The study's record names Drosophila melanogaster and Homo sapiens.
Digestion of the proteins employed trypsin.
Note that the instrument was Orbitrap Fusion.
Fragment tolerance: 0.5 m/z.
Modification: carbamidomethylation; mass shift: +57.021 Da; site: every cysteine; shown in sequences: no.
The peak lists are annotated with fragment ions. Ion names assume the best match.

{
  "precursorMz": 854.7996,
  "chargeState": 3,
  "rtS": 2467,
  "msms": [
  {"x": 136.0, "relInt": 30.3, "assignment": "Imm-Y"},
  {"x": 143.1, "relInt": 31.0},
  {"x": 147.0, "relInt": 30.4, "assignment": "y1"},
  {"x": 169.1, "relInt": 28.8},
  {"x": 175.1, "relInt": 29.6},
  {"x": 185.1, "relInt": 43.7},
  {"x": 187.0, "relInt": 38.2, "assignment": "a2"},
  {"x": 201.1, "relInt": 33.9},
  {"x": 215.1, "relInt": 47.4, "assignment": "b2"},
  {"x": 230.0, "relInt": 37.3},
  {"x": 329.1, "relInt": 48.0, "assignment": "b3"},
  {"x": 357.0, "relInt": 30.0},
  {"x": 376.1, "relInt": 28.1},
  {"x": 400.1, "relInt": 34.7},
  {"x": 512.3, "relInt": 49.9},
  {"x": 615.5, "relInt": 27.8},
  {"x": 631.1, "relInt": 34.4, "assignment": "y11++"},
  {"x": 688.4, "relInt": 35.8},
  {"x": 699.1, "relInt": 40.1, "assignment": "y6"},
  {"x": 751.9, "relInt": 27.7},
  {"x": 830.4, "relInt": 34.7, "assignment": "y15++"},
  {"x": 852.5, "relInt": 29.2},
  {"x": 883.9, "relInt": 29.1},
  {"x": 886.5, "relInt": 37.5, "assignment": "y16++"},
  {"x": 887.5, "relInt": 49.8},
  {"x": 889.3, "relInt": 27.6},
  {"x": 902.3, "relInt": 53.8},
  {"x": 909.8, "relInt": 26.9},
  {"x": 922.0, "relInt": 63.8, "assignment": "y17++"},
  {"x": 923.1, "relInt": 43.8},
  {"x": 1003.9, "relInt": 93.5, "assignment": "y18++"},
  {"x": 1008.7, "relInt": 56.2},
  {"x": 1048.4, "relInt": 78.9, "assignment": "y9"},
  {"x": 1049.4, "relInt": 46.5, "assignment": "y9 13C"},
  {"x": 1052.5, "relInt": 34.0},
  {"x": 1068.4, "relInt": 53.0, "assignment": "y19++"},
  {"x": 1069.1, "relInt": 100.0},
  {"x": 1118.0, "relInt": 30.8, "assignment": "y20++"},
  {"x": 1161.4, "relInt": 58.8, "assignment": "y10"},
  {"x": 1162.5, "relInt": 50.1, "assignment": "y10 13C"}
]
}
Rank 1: VDNVEYALLTAIVIFSDRPGLEK
Confidence: 0.99
Close rivals: none close
Modifications: none; Calculated mass: 2561.3741 Da; Error: +1.1 ppm; Backbone bonds with an ion: 12 of 22; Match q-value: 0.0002; Order not shown by the fragments: V1-D2, L9-I12, F15-D17, R18-E22